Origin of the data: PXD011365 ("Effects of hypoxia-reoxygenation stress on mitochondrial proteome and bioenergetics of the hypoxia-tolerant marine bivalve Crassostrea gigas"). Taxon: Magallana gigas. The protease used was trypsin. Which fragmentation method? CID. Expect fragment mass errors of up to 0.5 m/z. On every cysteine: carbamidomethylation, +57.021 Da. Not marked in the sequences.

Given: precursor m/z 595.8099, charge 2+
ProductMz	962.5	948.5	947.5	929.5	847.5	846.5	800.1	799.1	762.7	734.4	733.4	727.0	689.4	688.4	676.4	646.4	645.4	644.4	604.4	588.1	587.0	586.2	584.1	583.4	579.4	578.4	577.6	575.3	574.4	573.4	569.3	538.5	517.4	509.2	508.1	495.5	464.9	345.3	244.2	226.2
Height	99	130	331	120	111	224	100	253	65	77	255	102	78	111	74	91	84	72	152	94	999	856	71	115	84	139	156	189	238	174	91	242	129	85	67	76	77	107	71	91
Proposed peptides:
#1 DKTLESWVGR: almost certain, 99%
Mods: none | Elemental formula: C52H83N15O17 | Error: -3.3 ppm | Bonds covered: 6 of 9 | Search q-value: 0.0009 | Observed mass: 1189.605 Da
Assigned peaks:
517.4	y4
604.4	y5
733.4	y6
846.5	y7
947.5	y8
538.5	y9++
244.2	b2
345.3	b3
929.5	y8-H2O
226.2	b2-H2O
569.3	b5-H2O
646.4	a6
587.0	p-H2O++
734.4	y6 M+1
847.5	y7 M+1
948.5	y8 M+1